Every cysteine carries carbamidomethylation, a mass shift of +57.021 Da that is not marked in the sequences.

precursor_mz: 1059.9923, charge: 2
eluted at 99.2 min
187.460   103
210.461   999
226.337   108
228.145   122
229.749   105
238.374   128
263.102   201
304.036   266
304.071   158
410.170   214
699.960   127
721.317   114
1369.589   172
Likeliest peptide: DFFVAAVFENDDLNEVM(ox)K (prob. 0.60)
Precursor neutral mass: 2117.970 Da
Fragment matches:
mz,ion
1369.589,y11
263.102,b2
410.170,b3

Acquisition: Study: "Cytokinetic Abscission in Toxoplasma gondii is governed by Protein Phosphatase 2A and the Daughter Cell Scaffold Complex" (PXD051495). The material is from Toxoplasma gondii. Peptides were produced with trypsin as the protease. Spectrometer: Q Exactive HF.